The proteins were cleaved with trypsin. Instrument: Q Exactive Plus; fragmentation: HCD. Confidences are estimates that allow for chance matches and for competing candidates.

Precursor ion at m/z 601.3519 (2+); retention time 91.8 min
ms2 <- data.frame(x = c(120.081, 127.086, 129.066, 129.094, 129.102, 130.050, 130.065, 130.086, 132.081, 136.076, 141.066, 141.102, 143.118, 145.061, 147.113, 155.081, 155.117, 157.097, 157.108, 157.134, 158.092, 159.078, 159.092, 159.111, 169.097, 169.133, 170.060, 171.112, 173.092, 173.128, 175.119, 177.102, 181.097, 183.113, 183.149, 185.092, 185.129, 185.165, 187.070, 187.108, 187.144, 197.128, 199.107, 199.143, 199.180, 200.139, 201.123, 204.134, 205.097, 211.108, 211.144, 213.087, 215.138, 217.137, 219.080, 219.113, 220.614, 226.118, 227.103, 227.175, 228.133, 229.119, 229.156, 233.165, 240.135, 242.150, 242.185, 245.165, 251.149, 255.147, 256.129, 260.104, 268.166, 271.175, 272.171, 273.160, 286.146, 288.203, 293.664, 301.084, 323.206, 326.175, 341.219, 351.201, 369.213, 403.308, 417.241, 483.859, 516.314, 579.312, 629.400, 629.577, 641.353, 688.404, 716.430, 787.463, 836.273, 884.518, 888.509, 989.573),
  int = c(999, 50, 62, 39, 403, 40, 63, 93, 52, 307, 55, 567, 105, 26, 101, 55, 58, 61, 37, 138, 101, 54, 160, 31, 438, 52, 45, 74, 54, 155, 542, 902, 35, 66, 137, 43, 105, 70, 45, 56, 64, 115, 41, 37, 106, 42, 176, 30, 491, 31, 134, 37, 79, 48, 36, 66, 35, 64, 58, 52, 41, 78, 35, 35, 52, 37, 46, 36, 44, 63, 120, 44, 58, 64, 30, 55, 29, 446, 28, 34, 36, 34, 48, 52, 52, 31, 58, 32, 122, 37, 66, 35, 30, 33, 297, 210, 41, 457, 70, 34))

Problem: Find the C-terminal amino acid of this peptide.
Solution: Arginine, symbol R.

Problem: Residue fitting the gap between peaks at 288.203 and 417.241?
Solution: That is a gap of 129.038, so it matches glutamate (E) (residue mass 129.043).

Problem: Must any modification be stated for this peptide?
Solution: None to report.

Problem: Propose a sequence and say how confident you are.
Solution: GFLPASLVELR
Confidence: firm

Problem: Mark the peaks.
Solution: 120.081 = imm F | 141.066 = internal AS-H2O | 141.102 = internal PA-CO | 157.108 = y_1-H2O | 158.092 = y_1-NH3 | 159.078 = internal AS | 169.097 = internal PA | 173.128 = internal SL-CO | 175.119 = y_1 | 177.102 = a_2 | 183.113 = internal SL-H2O | 183.149 = internal LP-CO | 201.123 = internal SL | 205.097 = b_2 | 211.108 = internal VE-H2O | 211.144 = internal LP | 229.119 = internal VE | 256.129 = internal PAS | 271.175 = y_2-NH3 | 288.203 = y_2 | 369.213 = internal LPAS | 417.241 = y_3 | 516.314 = y_4 | 629.400 = y_5 | 716.430 = y_6 | 787.463 = y_7 | 884.518 = y_8

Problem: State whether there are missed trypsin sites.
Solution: None present.

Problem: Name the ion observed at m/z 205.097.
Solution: m/z 205.097 is assigned as b_2, that is, the first 2 residues (GF), charge 1+.

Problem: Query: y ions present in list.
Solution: y1, y2, y3, y4, y5, y6, y7 and y8.